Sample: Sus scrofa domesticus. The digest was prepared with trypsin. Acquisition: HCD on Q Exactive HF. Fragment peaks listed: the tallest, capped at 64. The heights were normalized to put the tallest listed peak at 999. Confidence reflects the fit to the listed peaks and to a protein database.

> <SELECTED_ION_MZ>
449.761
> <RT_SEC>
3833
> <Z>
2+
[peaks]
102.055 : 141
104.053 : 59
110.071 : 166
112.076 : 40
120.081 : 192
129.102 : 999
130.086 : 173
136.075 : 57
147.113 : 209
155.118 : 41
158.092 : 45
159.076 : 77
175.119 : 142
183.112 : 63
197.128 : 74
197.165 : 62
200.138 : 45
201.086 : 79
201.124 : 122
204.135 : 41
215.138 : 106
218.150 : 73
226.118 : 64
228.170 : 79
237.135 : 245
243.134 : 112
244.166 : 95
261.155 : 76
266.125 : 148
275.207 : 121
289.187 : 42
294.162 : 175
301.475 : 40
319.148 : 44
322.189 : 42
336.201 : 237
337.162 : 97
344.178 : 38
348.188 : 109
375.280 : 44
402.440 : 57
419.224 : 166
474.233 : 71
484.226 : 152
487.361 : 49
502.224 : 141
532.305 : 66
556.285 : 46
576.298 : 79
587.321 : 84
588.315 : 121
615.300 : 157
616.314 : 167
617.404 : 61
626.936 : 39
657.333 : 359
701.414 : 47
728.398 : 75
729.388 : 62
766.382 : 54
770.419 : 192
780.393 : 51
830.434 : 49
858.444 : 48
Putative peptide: KLTSFFR
Match probability: 0.85
Competing matches: n/a
Modifications: none
Chemical formula: C43H67N11O10
Theoretical neutral mass: 897.5072 Da
Explained intensity: 14%
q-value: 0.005
Measured neutral mass: 897.507 Da
Order not fixed by the main ion series: S4-F5
Fragment assignments:
F immonium	120.081
y1-NH3	158.092
y1	175.119
y2	322.189
y4	556.285
y5	657.333
y6	770.419